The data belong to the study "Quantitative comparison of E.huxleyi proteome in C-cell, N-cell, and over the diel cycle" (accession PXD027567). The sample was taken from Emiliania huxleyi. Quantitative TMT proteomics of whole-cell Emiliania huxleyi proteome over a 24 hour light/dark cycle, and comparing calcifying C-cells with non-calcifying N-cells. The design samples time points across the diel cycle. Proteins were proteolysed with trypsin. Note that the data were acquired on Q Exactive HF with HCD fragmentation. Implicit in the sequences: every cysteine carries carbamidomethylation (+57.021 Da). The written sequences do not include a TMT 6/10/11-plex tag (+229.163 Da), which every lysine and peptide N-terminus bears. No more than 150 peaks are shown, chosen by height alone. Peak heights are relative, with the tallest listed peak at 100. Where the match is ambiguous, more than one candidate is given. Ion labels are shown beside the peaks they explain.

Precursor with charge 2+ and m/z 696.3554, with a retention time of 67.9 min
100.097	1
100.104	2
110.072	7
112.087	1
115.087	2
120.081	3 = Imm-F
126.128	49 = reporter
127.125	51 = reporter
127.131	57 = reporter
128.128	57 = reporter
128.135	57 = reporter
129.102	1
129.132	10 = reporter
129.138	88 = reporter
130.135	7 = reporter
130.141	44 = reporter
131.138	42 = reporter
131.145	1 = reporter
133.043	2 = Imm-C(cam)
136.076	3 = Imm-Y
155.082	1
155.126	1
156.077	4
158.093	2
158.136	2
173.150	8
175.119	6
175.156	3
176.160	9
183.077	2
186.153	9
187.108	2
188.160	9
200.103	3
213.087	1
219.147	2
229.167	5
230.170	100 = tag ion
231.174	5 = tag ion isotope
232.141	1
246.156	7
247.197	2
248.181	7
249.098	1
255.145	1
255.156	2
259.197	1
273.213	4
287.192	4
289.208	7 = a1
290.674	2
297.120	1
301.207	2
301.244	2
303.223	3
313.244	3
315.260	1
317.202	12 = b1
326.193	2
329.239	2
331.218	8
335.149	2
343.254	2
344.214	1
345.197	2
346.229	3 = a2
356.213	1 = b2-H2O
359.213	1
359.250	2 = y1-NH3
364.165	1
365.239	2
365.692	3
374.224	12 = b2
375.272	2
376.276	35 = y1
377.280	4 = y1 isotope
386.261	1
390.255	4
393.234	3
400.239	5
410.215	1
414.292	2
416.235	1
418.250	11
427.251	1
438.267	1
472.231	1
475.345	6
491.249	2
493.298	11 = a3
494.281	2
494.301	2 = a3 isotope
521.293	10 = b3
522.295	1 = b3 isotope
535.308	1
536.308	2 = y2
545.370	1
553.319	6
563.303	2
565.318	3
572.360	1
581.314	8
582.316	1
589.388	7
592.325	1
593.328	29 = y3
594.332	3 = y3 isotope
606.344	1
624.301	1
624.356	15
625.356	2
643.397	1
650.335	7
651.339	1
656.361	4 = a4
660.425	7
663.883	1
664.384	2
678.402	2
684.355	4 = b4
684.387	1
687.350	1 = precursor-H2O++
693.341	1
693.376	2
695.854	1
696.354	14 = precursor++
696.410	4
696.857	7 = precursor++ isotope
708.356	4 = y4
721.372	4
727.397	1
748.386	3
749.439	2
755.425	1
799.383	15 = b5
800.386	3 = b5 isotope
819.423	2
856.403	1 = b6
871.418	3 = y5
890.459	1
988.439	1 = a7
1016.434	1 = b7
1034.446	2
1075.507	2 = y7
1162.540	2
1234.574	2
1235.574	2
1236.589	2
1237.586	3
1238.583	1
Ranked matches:
1) SGFYDGCK (99%)
Modifications: only the fixed ones
Formula: C56[13C]8H96N12[15N]2O18S
Calculated monoisotopic mass: 1390.6957 Da
Error: +0.4 ppm
Matched intensity: 71%
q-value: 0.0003
Order not shown by the fragments: none